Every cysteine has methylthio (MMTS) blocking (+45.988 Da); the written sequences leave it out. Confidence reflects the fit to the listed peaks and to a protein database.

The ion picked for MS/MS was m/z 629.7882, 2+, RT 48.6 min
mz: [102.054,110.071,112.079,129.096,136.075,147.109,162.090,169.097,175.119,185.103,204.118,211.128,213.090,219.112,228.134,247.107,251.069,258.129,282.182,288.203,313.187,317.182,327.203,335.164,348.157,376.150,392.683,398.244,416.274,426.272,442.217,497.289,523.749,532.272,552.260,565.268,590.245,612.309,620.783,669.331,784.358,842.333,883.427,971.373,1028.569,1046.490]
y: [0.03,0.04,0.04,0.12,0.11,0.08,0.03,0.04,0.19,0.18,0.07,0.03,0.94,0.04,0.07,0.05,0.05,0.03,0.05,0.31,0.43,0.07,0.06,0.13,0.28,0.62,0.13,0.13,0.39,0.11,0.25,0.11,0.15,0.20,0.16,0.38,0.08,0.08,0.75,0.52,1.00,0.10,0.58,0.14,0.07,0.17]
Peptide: [Delta:H(2)C(2)]-EGYVDHDELR (90%)
Calculated mass: 1257.5626 Da; Intensity explained: 71%; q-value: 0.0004; Neutral mass: 1257.562 Da
Ion assignments: imm(E) (102.054) | imm(H) (110.071) | imm(Y) (136.075) | y1 (175.119) | b2 (213.090) | y2 (288.203) | a3 (348.157) | b3 (376.150) | y6^2 (392.683) | y7^2 (442.217) | y8^2 (523.749) | y4 (532.272) | y9^2 (552.260) | b5 (590.245) | precursor-H2O^2 (620.783) | y5 (669.331) | y6 (784.358) | b7 (842.333) | y7 (883.427) | b8 (971.373) | y8 (1046.490)

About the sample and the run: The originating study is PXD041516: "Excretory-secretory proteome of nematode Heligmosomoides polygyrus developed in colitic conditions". The biological material was derived from Heligmosomoides polygyrus bakeri. Peptides were produced with trypsin as the protease. The data come from LTQ Orbitrap Elite.